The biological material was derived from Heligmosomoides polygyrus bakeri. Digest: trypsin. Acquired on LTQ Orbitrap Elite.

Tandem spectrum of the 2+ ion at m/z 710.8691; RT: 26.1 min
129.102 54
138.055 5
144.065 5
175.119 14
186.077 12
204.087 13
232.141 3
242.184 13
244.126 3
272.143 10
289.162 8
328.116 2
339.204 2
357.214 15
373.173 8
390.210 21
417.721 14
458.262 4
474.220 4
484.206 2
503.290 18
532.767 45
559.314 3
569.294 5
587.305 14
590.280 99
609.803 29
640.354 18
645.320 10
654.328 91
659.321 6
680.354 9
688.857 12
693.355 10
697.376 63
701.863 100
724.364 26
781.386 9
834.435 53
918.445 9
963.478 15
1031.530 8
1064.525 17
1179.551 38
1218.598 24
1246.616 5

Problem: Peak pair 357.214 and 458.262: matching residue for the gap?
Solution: The gap comes to 101.048. The residue that fits is threonine (T), residue mass 101.048.

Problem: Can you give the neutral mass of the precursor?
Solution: Neutral mass: 1419.724 Da; formula: (m/z − 1.00728) × 2.

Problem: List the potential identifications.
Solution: IKDTEHGHLTNR
Probability: 0.99
Other possibilities: none found

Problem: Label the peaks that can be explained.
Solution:
- 175.119: y1
- 289.162: y2
- 390.210: y3
- 503.290: y4
- 640.354: y5
- 697.376: y6
- 834.435: y7
- 417.721: y7++
- 963.478: y8
- 1064.525: y9
- 532.767: y9++
- 1179.551: y10
- 590.280: y10++
- 654.328: y11++
- 242.184: b2
- 357.214: b3
- 458.262: b4
- 587.305: b5
- 724.364: b6
- 781.386: b7
- 918.445: b8
- 1031.530: b9
- 1246.616: b11
- 680.354: y6-NH3
- 645.320: y11-H2O++
- 339.204: b3-H2O
- 569.294: b5-H2O
- 559.314: a5
- 701.863: precursor-H2O++
- 474.220: internal KDTE